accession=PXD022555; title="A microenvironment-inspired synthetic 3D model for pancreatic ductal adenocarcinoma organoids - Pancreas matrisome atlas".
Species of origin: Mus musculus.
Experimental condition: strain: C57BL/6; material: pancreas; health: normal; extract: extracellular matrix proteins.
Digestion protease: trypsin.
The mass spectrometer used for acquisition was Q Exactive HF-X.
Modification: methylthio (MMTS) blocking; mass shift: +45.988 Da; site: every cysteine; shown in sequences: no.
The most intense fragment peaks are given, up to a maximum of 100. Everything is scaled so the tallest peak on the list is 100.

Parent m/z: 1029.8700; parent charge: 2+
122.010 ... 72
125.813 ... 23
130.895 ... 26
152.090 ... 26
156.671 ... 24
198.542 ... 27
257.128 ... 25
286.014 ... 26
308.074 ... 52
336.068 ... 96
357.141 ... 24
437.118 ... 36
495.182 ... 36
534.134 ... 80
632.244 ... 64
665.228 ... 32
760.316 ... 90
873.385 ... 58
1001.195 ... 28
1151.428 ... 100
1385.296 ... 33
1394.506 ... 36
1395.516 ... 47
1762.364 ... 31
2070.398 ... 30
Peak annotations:
* 495.18 = y4
* 632.24 = y5
* 873.39 = y8
* 1151.43 = y10
* 1394.51 = y12
* 336.07 = b3
* 437.12 = b4
* 665.23 = b6
* 534.13 = b5-H2O
* 308.07 = a3
* 1395.52 = y12 isotope
Hits:
- [+27.9949]-TGCTDINECEIGAHNCGR - 40%
Precursor neutral mass: 2057.725 Da